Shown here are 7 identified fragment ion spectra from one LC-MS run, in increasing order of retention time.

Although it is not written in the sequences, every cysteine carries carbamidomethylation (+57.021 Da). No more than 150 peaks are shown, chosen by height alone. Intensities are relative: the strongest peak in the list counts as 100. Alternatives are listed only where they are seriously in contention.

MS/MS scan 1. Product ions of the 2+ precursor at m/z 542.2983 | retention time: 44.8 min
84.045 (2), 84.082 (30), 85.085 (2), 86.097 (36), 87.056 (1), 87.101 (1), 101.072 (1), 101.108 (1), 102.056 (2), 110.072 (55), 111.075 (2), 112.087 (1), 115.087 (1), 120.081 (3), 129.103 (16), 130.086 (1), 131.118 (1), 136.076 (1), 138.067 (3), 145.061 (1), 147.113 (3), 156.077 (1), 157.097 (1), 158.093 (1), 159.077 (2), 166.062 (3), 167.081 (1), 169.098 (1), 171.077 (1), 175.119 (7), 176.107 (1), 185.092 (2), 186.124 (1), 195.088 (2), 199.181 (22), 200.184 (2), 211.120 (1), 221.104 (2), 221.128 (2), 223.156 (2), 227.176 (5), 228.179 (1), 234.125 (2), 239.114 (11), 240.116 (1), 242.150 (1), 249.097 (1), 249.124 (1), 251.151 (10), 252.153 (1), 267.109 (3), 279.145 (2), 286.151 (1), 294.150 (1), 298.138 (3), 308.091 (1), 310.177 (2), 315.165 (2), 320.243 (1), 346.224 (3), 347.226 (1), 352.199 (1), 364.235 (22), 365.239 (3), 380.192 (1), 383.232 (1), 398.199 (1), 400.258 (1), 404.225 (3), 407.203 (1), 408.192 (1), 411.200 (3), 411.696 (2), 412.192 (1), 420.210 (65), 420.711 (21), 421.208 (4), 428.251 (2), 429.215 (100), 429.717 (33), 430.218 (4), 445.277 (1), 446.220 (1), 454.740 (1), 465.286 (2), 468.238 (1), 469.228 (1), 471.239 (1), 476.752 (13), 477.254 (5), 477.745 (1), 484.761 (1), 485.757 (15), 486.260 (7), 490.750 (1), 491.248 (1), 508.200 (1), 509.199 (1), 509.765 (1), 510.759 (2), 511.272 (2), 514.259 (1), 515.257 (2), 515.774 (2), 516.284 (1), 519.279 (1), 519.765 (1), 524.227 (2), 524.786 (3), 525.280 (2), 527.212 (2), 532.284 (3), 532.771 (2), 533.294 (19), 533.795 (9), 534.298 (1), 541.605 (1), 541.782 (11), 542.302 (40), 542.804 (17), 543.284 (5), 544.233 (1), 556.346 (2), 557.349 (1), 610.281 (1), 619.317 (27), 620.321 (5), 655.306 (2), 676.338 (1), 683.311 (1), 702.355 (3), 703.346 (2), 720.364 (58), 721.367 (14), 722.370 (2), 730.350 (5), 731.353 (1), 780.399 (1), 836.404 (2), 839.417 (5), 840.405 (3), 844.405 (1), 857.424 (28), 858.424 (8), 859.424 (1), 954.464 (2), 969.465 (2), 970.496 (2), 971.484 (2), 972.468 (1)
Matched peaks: y1 +R 175.119, y3 +TQ 404.225, y4 +Q 532.284, y5 +S 619.317, y6 +T 720.364, y7 +H 857.424, y7²⁺ 429.215, y8²⁺ +L 485.757, b2 +IL 227.176, b3 +H 364.235, b4 +T 465.286, y1-NH3 158.093, y2-NH3 286.151, y4-NH3 515.257, y6-H2O 702.355, y7-H2O 839.417, y7-NH3 840.405, y7-H2O²⁺ 420.210, y8-H2O²⁺ 476.752, b3-H2O 346.224, a2 199.181, parent-H2O²⁺ 533.294, parent²⁺ 542.302, internal HT-CO 211.120, internal HT-H2O 221.104, internal LH-CO 223.156, internal HT 239.114, internal LH 251.151, internal LHT 352.199, Q-NH3 immonium 84.045, L/I immonium 86.097, Q immonium 101.072, H immonium 110.072, R-NH3 immonium 112.087, L/I immonium isotope 87.101, H immonium isotope 111.075, a2 isotope 200.184, b2 isotope 228.179, internal HT isotope 240.116, internal LH isotope 252.153, b3-H2O isotope 347.226, b3 isotope 365.239, y7-H2O²⁺ isotope 420.711, y7²⁺ isotope 429.717, y7²⁺ 2nd isotope 430.218, y8-H2O²⁺ isotope 477.254, y8²⁺ isotope 486.260, parent-H2O²⁺ isotope 533.795, parent-H2O²⁺ 2nd isotope 534.298, parent²⁺ isotope 542.804, y5 isotope 620.321, y6 isotope 721.367, y6 2nd isotope 722.370, y7 isotope 858.424, y7 2nd isotope 859.424
Call: ILHTSQTQR [confident]
PTMs: none; Theoretical neutral mass: 1082.5833 Da; Mass error: -1.1 ppm; From protein: Sister chromatid cohesion protein PDS5 (PDS5, Q04264); Position in protein: 1183-1191; Precursor neutral mass: 1082.582 Da

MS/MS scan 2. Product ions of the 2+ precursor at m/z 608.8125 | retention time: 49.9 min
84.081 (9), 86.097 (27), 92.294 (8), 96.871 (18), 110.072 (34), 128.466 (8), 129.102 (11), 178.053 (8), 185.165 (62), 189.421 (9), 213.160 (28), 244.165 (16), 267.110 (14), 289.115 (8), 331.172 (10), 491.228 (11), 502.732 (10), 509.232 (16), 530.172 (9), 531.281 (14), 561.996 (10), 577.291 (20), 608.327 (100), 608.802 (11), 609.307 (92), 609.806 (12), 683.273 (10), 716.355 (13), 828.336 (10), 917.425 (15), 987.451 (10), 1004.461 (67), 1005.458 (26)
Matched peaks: y2 +PK 244.165, y5 +GET 531.281, y7 +NA 716.355, y9 +SN 917.425, y10 +S 1004.461, y10²⁺ 502.732, b2 +VL 213.160, y1-H2O 129.102, y10-NH3 987.451, a2 185.165, internal SSN 289.115, K-NH3 immonium 84.081, L/I immonium 86.097, y10 isotope 1005.458
Call: VLSSNNAGETPK [probable]
PTMs: none; Theoretical neutral mass: 1215.6095 Da; Mass error: +0.8 ppm; From protein: Serine/threonine-protein kinase PKH3 (PKH3, Q03306); Position in protein: 751-762; Precursor neutral mass: 1215.610 Da

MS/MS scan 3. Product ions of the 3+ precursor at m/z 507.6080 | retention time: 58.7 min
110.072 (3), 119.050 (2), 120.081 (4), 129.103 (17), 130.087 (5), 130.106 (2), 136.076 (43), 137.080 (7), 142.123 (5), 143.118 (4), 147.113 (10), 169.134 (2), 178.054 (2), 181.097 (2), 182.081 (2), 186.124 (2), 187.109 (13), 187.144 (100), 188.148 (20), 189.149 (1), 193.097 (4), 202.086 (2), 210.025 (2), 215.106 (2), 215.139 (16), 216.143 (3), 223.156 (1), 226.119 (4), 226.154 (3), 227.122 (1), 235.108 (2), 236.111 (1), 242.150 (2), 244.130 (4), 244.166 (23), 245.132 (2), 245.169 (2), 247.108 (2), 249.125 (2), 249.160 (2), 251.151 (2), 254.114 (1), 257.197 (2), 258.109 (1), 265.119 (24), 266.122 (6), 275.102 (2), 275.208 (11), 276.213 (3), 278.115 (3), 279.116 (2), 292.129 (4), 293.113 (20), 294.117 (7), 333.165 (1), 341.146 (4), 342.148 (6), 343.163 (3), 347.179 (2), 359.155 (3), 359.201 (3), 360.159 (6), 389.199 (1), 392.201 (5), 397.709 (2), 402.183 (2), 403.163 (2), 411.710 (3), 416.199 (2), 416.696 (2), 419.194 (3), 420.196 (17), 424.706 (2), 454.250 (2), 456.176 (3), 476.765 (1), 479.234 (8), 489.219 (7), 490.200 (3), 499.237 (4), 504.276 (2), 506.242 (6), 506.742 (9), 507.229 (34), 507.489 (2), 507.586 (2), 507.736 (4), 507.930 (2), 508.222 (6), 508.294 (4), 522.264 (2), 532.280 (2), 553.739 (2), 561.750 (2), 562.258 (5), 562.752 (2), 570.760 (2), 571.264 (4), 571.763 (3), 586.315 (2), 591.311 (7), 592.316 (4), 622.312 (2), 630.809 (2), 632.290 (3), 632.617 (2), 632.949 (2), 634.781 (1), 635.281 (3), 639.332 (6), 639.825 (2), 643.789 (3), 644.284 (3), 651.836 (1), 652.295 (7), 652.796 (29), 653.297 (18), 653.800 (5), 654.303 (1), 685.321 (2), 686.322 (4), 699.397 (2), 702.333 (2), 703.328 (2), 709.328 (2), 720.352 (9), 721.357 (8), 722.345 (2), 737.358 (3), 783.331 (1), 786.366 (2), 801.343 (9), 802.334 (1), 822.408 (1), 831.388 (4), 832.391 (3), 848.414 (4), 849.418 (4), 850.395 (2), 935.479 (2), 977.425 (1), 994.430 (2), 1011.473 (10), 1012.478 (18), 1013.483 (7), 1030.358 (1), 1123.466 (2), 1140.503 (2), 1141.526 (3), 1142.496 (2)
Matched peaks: y1 +K 147.113, y2 +P 244.166, y5 +QVD 586.315, y6 +L 699.397, b2 +HL 251.151, b7 822.408, b7²⁺ 411.710, b9²⁺ +LQ 532.280, b11²⁺ +VD 639.332, y1-H2O 129.103, y1-NH3 130.087, y2-H2O 226.154, b11-NH3²⁺ 630.809, a2 223.156, H immonium 110.072, y1-H2O isotope 130.106, y2 isotope 245.169
Call: HLKENEALQVDPK [probable]
PTMs: none; Theoretical neutral mass: 1519.7995 Da; Mass error: +1.8 ppm; From protein: Ribosome biogenesis protein NSA1 (NSA1, P53136); Position in protein: 75-87; Precursor neutral mass: 1519.802 Da
Likely interfering peptide: TIYEYQESNDKK (3+, m/z 506.58): b2 215.139, y2 275.208, y4 504.276, y5 591.311, y6 720.352, y7 848.414, y8 1011.473

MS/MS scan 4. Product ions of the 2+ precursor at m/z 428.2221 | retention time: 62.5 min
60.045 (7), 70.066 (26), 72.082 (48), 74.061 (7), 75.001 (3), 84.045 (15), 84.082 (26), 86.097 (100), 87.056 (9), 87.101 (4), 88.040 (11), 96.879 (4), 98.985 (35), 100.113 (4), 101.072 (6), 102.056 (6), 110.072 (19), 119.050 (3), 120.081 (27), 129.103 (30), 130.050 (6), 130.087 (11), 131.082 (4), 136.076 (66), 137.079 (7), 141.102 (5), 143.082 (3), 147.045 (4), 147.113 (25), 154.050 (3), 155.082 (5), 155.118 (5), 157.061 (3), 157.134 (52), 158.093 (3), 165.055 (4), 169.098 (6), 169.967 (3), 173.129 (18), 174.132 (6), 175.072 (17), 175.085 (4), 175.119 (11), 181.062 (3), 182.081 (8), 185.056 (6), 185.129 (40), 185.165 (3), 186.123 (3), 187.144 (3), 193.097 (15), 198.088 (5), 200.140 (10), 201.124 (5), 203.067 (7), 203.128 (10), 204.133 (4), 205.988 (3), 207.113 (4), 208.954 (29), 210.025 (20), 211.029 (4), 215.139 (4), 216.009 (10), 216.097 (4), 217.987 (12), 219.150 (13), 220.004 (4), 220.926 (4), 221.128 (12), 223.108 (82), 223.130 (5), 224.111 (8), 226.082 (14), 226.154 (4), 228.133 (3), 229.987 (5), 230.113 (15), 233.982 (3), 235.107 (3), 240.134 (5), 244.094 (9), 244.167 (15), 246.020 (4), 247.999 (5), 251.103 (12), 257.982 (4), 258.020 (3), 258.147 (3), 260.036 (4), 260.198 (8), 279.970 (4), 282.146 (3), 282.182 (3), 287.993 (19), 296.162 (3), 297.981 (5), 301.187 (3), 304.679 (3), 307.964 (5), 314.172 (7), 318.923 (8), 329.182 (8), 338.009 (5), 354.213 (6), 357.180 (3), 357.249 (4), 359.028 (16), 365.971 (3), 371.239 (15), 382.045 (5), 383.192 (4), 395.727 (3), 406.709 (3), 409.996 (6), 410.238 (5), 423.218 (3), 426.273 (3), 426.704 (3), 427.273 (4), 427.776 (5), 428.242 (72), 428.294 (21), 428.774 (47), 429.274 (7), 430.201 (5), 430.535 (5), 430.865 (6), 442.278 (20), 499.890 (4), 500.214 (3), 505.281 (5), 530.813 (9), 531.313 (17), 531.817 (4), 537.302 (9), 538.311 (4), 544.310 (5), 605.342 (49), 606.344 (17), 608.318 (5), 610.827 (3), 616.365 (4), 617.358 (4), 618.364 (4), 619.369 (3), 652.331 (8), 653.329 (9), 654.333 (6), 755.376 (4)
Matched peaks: y1 +R 175.119, y3 +PV 371.239, y4 +A 442.278, y5 +Y 605.342, b2 +SY 251.103, y1-NH3 158.093, y3-NH3 354.213, a1 60.045, a2 223.108, P immonium 70.066, V immonium 72.082, Y immonium 136.076, Y immonium isotope 137.079, a2 isotope 224.111, y5 isotope 606.344
Call: SYYAPVR [probable]
PTMs: none; Theoretical neutral mass: 854.4287 Da; Mass error: +1.2 ppm; From protein: Pre-mRNA-splicing factor RSE1 (RSE1, Q04693); Position in protein: 1309-1315; Precursor neutral mass: 854.430 Da

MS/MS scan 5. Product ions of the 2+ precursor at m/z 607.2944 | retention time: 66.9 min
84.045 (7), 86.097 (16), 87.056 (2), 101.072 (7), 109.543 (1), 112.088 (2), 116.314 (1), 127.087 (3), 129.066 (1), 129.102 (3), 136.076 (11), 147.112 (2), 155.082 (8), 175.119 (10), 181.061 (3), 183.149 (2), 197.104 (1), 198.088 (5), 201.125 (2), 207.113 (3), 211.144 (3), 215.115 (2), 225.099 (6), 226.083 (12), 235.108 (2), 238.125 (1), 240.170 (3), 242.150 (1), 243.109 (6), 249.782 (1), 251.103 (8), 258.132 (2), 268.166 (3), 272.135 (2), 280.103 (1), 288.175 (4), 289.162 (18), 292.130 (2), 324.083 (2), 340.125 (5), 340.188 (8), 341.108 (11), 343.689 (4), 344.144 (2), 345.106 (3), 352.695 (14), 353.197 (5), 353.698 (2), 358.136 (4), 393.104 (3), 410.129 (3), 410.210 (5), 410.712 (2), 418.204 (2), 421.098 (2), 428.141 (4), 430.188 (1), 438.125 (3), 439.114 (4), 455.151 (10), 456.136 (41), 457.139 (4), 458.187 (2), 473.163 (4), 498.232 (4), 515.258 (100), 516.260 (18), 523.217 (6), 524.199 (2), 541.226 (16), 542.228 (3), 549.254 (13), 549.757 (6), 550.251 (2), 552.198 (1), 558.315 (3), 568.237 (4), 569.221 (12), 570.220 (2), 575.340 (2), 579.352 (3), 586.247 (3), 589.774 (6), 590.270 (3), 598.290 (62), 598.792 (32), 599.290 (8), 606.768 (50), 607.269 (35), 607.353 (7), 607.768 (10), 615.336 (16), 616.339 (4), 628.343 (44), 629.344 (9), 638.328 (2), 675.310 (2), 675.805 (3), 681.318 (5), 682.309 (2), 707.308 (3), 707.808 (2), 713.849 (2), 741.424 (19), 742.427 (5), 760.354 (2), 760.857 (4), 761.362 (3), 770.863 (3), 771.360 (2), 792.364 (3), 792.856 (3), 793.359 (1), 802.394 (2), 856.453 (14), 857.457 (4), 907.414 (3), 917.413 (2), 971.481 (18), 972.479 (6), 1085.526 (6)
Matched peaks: y1 +R 175.119, y2 +N 289.162, y3 +E 418.204, y4 +P 515.258, y5 +L 628.343, y6 +I 741.424, y7 +D 856.453, y8 +D 971.481, y9 +N 1085.526, b2 +QN 243.109, b3 +D 358.136, b4 +D 473.163, b5 +I 586.247, y2-NH3 272.135, y4-NH3 498.232, b2-H2O 225.099, b2-NH3 226.083, b3-H2O 340.125, b3-NH3 341.108, b4-H2O 455.151, b4-NH3 456.136, b5-H2O 568.237, b5-NH3 569.221, b6-H2O 681.318, b6-NH3 682.309, b8-H2O 907.414, a1 101.072, a2 215.115, parent-H2O²⁺ 598.290, internal LP-CO 183.149, internal LP 211.144, internal LPE 340.188, internal DDI 344.144, internal NDD 345.106, internal NDDI 458.187, E-H2O immonium 84.045, L/I immonium 86.097, N immonium 87.056, R-NH3 immonium 112.088, b4-NH3 isotope 457.139, y4 isotope 516.260, b5-NH3 isotope 570.220, parent-H2O²⁺ isotope 598.792, parent-H2O²⁺ 2nd isotope 599.290, y5 isotope 629.344, y6 isotope 742.427, y7 isotope 857.457, y8 isotope 972.479
Call: QNDDILPENR [confident]
PTMs: none; Theoretical neutral mass: 1212.5735 Da; Mass error: +0.6 ppm; From protein: Enhancer of mRNA-decapping protein 3 (EDC3, P39998); Position in protein: 125-134; Precursor neutral mass: 1212.574 Da

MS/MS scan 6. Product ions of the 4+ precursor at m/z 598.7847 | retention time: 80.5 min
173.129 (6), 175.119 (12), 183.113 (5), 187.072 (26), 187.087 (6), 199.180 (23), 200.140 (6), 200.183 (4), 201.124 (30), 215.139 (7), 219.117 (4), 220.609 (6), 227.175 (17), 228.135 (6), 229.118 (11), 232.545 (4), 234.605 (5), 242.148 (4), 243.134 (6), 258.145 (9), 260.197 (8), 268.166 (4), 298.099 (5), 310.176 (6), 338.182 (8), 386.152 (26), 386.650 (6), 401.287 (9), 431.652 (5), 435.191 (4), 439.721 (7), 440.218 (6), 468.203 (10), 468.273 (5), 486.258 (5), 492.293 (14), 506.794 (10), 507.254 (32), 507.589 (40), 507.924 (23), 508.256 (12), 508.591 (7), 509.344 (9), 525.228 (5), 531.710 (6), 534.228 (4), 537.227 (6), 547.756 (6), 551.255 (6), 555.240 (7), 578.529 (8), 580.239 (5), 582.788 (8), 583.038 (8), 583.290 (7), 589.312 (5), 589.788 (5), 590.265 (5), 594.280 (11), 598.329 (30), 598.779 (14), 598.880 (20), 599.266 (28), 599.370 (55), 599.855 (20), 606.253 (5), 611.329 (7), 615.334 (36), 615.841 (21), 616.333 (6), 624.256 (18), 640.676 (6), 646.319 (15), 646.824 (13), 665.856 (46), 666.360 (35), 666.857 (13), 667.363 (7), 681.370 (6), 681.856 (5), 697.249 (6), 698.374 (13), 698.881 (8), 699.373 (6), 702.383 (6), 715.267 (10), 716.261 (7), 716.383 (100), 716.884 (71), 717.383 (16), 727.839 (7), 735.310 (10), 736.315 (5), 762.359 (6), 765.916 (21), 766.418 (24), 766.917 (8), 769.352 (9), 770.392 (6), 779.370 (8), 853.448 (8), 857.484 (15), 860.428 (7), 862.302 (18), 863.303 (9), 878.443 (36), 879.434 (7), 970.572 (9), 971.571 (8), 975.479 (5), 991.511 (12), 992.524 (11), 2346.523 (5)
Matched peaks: y1 +R 175.119, y3 +IL 401.287, y11²⁺ 615.334, y12²⁺ +T 665.856, y13²⁺ +T 716.383, y14²⁺ +V 765.916, b2 +HC 298.099, b4 +GI 468.203, b4²⁺ 234.605, b5 +S 555.240, b6 +C 715.267, b7 +M[+15.9949] 862.302, b7²⁺ 431.652, b9²⁺ +VT 531.710, b5-H2O 537.227, b6-H2O 697.249, parent-CH4SO⁴⁺ 582.788, parent-H2O⁴⁺ 594.280, internal GIS 258.145, parent-CH4SO⁴⁺ isotope 583.038, parent-CH4SO⁴⁺ 2nd isotope 583.290, y11²⁺ isotope 615.841, y12²⁺ isotope 666.360, y12²⁺ 2nd isotope 666.857, y12²⁺ 3rd isotope 667.363, y13²⁺ isotope 716.884, y13²⁺ 2nd isotope 717.383, y14²⁺ isotope 766.418, y14²⁺ 2nd isotope 766.917, b7 isotope 863.303
Call: HCGISCM[+15.9949]VTTGGTNLRDDILR [confident]
PTMs: oxidation on M7; Theoretical neutral mass: 2391.1093 Da; Mass error: +0.2 ppm; From protein: ATP-dependent RNA helicase DHH1 (DHH1, P39517); Position in protein: 140-160; Precursor neutral mass: 2391.110 Da

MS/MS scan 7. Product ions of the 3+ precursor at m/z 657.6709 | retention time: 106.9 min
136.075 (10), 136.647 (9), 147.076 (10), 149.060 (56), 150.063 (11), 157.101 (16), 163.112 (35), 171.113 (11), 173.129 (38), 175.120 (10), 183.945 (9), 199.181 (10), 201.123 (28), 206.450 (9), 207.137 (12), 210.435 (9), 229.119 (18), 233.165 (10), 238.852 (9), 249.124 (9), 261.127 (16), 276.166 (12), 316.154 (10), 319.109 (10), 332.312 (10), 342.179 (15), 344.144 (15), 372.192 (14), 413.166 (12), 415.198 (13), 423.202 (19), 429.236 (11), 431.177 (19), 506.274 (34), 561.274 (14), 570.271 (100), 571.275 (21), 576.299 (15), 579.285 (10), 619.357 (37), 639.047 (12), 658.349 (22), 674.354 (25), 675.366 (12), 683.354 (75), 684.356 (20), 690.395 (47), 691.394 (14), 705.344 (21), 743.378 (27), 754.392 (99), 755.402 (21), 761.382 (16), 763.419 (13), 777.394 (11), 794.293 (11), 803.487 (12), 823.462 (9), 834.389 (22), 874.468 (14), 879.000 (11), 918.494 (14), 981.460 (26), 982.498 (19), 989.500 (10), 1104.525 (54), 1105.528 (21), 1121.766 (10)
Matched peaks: y1 +R 175.120, y2 +T 276.166, y3 +M[+15.9949] 423.202, y4 +F 570.271, y5 +L 683.354, y5²⁺ 342.179, y6 +A 754.392, y8 +DL 982.498, b2 +M[+15.9949]L 261.127, b5 +ATQ 561.274, b6 +L 674.354, b7 +S 761.382, b8 +L 874.468, b9 +D 989.500, b10 +D 1104.525, y4-CH4SO 506.274, y5-CH4SO 619.357, y6-CH4SO 690.395, b4-H2O 415.198, b7-H2O 743.378, internal LS-CO 173.129, internal LS 201.123, internal LD 229.119, internal LDD 344.144, internal LSLD 429.236, internal SLDD 431.177, y4 isotope 571.275, y5 isotope 684.356, y6-CH4SO isotope 691.394, y6 isotope 755.402, b10 isotope 1105.528
Call: M[+15.9949]LATQLSLDDLALFM[+15.9949]TR [confident]
PTMs: oxidation on M1 and oxidation on M15; Theoretical neutral mass: 1969.9853 Da; Mass error: +2.8 ppm; From protein: Bud site selection protein 22 (BUD22, Q04347); Position in protein: 121-137; Precursor neutral mass: 1969.991 Da

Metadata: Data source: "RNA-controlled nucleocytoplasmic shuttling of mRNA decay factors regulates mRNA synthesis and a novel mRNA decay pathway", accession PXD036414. The sample was sourced from Saccharomyces cerevisiae. Sample conditions: treatment: anti-FLAG pull-down (bait Xrn1-FLAG); extract: SDS-PAGE in-gel tryptic digest. The protein sample was treated with trypsin for digestion. Note that the data were acquired on Q Exactive with HCD fragmentation.